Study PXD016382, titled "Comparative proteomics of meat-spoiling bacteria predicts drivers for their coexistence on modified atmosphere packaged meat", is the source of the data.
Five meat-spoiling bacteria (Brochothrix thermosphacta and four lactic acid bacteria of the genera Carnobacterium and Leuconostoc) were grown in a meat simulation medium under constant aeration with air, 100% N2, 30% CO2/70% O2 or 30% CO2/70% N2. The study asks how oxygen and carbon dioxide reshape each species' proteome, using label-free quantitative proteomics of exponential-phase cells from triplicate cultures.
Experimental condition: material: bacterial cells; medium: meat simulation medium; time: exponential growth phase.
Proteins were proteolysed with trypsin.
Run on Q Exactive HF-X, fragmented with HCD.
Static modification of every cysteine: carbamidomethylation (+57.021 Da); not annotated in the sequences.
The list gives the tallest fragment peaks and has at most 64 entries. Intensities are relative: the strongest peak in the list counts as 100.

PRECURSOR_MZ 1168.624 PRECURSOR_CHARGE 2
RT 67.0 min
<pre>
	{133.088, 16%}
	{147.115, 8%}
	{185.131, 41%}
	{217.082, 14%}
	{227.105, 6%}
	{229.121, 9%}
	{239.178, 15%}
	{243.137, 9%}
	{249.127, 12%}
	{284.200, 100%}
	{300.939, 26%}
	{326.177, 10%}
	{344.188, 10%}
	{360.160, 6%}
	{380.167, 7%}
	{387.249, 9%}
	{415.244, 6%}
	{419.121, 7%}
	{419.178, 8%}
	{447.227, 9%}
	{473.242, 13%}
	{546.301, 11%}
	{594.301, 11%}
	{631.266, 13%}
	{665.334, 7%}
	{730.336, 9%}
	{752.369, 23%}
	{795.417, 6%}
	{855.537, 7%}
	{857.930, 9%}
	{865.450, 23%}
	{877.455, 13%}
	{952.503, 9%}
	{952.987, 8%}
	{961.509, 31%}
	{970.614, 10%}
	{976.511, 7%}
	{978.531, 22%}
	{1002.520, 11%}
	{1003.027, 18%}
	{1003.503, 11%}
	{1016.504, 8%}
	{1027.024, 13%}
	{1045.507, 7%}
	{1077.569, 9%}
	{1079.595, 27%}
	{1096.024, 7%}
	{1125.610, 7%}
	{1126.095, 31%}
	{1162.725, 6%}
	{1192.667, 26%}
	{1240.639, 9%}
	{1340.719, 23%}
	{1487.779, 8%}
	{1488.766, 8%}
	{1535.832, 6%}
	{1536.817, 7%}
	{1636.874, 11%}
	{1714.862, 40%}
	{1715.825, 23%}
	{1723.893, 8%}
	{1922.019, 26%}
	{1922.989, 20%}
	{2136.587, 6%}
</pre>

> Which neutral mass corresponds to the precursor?
It comes to 2335.233 Da, via (m/z − 1.00728) × 2.

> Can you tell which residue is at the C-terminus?
Lysine, K.

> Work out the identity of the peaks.
147.12 y1 +K; 594.30 y5; 665.33 y6 +A; 752.37 y7 +S; 865.45 y8 +L; 978.53 y9 +L; 1079.60 y10 +T; 1192.67 y11 +L; 1535.83 y14 +EDV; 1636.87 y15 +T; 1723.89 y16 +S; 1922.02 y18 +PT; 961.51 y18++; 1027.02 y19++ +M; 185.13 b2 +IA; 284.20 b3 +V; 415.24 b4 +M; 1045.51 b10; 952.50 y18-H2O++; 952.99 y18-NH3++; 1340.72 b13-H2O; 387.25 a4; 631.27 int PTSTED

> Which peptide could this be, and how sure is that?
* IAVMPTSTEDVLTLLSATNTMK (prob. 0.99)

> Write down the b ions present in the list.
b2, b3, b4 and b10.

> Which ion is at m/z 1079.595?
m/z 1079.595, ion y10, the last 10 residues (TLLSATNTMK), charge 1+.